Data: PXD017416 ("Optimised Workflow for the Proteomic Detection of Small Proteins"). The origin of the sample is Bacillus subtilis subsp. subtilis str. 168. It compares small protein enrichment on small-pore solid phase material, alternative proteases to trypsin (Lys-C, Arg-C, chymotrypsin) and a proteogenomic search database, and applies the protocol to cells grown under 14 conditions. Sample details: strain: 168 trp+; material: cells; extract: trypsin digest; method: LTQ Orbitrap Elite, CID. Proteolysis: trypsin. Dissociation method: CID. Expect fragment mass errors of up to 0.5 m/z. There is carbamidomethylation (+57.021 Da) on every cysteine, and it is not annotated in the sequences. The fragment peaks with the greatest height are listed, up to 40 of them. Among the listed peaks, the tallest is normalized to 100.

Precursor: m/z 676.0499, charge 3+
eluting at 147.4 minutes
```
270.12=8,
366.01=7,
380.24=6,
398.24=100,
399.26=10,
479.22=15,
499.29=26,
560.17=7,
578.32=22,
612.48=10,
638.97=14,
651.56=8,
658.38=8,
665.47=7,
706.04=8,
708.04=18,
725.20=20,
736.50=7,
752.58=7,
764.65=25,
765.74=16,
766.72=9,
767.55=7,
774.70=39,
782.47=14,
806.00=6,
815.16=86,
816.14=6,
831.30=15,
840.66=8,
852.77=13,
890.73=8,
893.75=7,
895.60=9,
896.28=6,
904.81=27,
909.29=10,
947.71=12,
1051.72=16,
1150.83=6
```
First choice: SMFIVSANPLALGLLTPPGK - firm, 99%
PTMs: none
Chemical formula: C94H156N22O25S
Monoisotopic mass: 2025.1333 Da
Explained intensity: 73%
Backbone bonds with an ion: 12 of 19
Source protein: Probable glycine dehydrogenase (decarboxylating) subunit 1 (gcvPA, P54376)
Organism: Bacillus subtilis
Observed mass: 2025.128 Da
Residues whose order the peaks leave open: S1-M2, N8-A11, P17-K20
Matched peaks:
  366.01 b3
  380.24 y4-18
  398.24 y4
  399.26 y4 M+1
  479.22 b4
  499.29 y5
  578.32 b5
  612.48 y6
  651.56 b13^2
  665.47 b6
  708.04 b14^2
  725.20 y15^2
  736.50 b7
  764.65 b15^2
  774.70 y16^2
  782.47 y8
  806.00 b16-18^2
  815.16 b16^2
  831.30 y17^2
  895.60 y9
  904.81 y18^2